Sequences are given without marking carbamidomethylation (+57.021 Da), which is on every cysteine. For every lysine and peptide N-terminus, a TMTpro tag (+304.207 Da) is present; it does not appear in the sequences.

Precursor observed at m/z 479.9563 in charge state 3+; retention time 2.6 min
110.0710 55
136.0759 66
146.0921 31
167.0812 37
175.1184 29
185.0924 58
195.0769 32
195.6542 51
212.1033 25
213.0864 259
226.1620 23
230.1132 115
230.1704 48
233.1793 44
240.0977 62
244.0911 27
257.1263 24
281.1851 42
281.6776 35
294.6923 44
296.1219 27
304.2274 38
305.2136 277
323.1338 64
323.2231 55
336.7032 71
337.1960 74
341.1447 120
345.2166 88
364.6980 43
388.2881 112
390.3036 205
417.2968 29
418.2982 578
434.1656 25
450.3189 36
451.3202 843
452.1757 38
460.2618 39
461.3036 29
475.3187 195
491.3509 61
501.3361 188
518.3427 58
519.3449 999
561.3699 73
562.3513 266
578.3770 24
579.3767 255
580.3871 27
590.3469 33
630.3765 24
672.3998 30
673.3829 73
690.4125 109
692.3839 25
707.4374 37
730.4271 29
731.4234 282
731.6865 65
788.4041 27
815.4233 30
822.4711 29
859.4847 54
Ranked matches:
- ITPDQQK | 0.99
Formula: C51[13C]14H110N12[15N]4O19
Precursor error: -0.9 ppm
Organism: Homo sapiens
Residues whose order the peaks leave open: none
Ion assignments:
451.3202	y1
226.1620	y1++
579.3767	y2
707.4374	y3
822.4711	y4
460.2618	y5++
418.2982	b1
519.3449	b2
731.4234	b4
859.4847	b5
561.3699	y2-H2O
562.3513	y2-NH3
281.6776	y2-NH3++
690.4125	y3-NH3
501.3361	b2-H2O
390.3036	a1
491.3509	a2
185.0924	int PD-CO
213.0864	int PD
244.0911	int DQ
257.1263	int QQ
341.1447	int PDQ
305.2136	intact tag

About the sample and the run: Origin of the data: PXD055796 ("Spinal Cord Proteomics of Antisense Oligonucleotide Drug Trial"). Derived from Homo sapiens. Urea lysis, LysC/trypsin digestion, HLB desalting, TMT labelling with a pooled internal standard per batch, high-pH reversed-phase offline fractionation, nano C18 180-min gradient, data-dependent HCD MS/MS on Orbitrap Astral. Sample details: run type: fraction series; material: spinal cord tissue; extract: high-pH reversed-phase peptide fraction; fraction: 87. Digested with trypsin. Spectra from Orbitrap Astral, fragmentation method HCD.